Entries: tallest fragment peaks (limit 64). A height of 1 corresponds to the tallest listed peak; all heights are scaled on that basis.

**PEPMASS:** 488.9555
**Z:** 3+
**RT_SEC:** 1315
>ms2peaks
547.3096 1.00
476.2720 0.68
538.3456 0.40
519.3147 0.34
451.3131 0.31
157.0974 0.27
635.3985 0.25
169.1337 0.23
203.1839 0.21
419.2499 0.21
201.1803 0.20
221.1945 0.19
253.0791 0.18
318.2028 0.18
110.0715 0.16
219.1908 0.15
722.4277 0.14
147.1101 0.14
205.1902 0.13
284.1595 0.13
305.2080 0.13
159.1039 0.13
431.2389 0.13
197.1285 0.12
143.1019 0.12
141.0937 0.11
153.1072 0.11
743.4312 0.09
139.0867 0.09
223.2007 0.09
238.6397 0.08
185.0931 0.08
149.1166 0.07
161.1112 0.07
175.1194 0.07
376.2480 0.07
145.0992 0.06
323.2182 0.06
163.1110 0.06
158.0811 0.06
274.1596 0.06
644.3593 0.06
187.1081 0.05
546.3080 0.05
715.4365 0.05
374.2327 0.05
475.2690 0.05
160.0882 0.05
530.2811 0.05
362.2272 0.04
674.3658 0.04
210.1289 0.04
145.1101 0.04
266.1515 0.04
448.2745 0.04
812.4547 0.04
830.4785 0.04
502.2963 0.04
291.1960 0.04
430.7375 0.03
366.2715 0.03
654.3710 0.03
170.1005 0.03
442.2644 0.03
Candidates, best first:
* (+304.21)-NGAPVSPSK(+304.21), 0.99
Elemental formula: C50[13C]14H109N17[15N]2O19
Monoisotopic mass: 1463.8558 Da
Mass error: -7.6 ppm
Matched intensity: 54%
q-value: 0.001
Measured neutral mass: 1463.845 Da
Residues the ladder does not order: none
Identified fragments:
mz,ion
451.31,y1+
538.35,y2+
635.40,y3+
318.20,y3++
722.43,y4+
419.25,b1+
476.27,b2+
547.31,b3+
644.36,b4+
743.43,b5+
530.28,b3-NH3+
812.45,b6-H2O+
448.27,a2+
519.31,a3+
715.44,a5+
169.13,int. PV-CO
187.11,int. VS
197.13,int. PV
284.16,int. PVS
305.21,whole tag

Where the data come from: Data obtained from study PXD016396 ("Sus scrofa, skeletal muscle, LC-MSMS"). Taxonomy: Sus scrofa domesticus. Experimental condition: run type: fraction series; strain: Duroc x Landrace x Large White crossbred; material: longissimus dorsi skeletal muscle; multiplexed diets: control (1.31% lysine), lysine deficiency (0.83% lysine), lysine rescue, pooled reference; fraction: 12. Protease used: trypsin. Spectra from Orbitrap Fusion, fragmentation method HCD.